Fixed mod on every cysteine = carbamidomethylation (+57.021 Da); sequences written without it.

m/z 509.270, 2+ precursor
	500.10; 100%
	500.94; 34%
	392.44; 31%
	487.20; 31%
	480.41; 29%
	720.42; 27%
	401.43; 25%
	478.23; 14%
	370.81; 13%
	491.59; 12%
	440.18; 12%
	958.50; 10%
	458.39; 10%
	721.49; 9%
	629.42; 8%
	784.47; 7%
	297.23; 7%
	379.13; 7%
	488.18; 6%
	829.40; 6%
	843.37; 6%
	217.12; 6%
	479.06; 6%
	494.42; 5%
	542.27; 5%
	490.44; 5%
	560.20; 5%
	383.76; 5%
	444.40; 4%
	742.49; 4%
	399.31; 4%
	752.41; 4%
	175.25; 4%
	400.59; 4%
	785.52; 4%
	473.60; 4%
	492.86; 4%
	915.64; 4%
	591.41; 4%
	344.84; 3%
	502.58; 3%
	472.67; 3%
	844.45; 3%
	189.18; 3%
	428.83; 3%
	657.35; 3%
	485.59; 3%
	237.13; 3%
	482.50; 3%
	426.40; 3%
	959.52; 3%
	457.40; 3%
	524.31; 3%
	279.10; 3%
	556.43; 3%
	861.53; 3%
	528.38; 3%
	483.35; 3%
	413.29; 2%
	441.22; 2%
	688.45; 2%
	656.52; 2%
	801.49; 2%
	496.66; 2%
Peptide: TDP[Oxidation]QTGKVR
Reliability: 0.95
Elemental formula: C41H72N14O16; Calculated monoisotopic mass: 1016.5251 Da; From protein: Glycerol-3-phosphate dehydrogenase, mitochondrial (GPD2, P43304); Organism: Homo sapiens; Measured neutral mass: 1016.525 Da
Fragment ions: 500.10 = precursor-H2O++ | 392.44 = y(7)-H2O++ | 401.43 = y(7)++ | 440.18 = b(4)-H2O | 458.39 = b(4) | 784.47 = y(7)-NH3 | 843.37 = b(8) | 217.12 = b(2) | 175.25 = y(1) | 785.52 = y(7)-NH3 M+1 | 844.45 = b(8) M+1 | 189.18 = a(2) | 688.45 = y(6) | 801.49 = y(7)

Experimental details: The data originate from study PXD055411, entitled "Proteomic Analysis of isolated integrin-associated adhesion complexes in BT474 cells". Species sampled: Homo sapiens. Experimental condition: strain: BT474; material: isolated integrin-associated adhesion complexes. MS used: LTQ FT. Fragment masses are of low resolution, good to about 0.5 m/z.